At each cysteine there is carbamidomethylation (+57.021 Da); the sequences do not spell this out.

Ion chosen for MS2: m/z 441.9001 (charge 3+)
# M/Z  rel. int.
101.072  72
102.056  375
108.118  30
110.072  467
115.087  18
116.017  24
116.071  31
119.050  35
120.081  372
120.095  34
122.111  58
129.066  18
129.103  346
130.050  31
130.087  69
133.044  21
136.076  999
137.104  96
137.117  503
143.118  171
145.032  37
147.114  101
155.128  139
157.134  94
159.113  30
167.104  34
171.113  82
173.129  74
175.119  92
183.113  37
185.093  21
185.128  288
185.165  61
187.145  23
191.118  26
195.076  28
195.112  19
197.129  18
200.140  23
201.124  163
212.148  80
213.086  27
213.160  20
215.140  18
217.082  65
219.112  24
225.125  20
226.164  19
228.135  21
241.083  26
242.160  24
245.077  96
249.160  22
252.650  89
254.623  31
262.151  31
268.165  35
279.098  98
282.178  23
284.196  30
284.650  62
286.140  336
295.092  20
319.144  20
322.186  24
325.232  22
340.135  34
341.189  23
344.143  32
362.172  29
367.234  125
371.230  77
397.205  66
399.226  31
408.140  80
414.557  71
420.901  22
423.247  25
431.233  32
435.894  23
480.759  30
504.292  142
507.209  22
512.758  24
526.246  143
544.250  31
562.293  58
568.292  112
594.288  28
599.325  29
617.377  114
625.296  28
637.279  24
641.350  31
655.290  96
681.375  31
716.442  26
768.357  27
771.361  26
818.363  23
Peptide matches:
- K[+8.0142]YDEVLHM[+15.9949]VR[+10.0083]	75%
Annotation:
102.056  immonium E
110.072  immonium H
136.076  immonium Y
185.128  y1
252.650  y4-CH4SO++
284.196  y2
284.650  y4++
341.189  y5++
344.143  int. DEV
367.234  y3-CH4SO
408.140  int. YDE
431.233  y3
435.894  precursor-H2O+++
480.759  y8-CH4SO++
504.292  y4-CH4SO
507.209  int. YDEV
512.758  y8++
526.246  b4-H2O
544.250  b4
562.293  y9-CH4SO++
568.292  y4
594.288  y9++
617.377  y5-CH4SO
625.296  b5-H2O
681.375  y5
716.442  y6-CH4SO

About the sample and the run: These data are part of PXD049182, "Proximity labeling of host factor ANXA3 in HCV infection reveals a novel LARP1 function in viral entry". SILAC-labeled Huh7.5 cells, biotin labeling, streptavidin pull-down of mixed light/heavy lysates, SDS-PAGE and in-gel trypsin digestion; nanoAcquity C18 60 min gradient, Q Exactive DDA top15 HCD. Conditions of this sample: organism: Homo sapiens; hepatitis C virus; strain: Huh7.5; material: cell lysate streptavidin pull-down; extract: biotinylated proteins, streptavidin enrichment, in-gel trypsin digest. Cleavage enzyme: trypsin. Run on Q Exactive, fragmented with HCD.